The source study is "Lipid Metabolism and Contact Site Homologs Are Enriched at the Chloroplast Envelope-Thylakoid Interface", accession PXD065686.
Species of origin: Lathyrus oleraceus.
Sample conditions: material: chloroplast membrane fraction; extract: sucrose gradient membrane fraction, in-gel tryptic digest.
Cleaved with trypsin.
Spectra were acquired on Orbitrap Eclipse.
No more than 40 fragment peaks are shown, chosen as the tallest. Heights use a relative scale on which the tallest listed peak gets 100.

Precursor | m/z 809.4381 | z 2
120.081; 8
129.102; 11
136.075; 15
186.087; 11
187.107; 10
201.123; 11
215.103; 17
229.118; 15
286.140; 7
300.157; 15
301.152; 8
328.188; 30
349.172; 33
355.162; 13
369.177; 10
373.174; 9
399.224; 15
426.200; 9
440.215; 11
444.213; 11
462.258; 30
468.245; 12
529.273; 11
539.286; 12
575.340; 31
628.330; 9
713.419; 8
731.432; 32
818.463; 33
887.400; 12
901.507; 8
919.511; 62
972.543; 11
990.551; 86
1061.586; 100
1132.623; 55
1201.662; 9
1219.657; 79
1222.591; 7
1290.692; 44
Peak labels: 349.172 y3 +SDK; 462.258 y4 +L; 575.340 y5 +L; 731.432 y7 +GV; 818.463 y8 +S; 919.511 y9 +T; 990.551 y10 +A; 1061.586 y11 +A; 1132.623 y12 +A; 1219.657 y13 +S; 1290.692 y14 +A; 215.103 b2 +VD; 328.188 b3 +I; 399.224 b4 +A; 628.330 b7 +SAA; 129.102 y1-H2O; 713.419 y7-H2O; 901.507 y9-H2O; 972.543 y10-H2O; 468.245 b5-H2O; 539.286 b6-H2O; 187.107 a2; 201.123 int(LS); 229.118 int(DI); 300.157 int(DIA); 301.152 int(ASAA)
Candidate: VDIASAAATSGVLLSDK (0.99)
PTMs: none | Precursor mass error: -0.3 ppm | Intensity explained: 84% | Cleavages seen: 12 of 16 | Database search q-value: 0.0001 | Protein: G domain-containing protein (KIW84_061688, A0A9D5A791) | Location: 166-182 | Taxon: Pisum sativum | Measured neutral mass: 1616.862 Da | Residues whose order the peaks leave open: V1-D2, G11-V12, S15-K17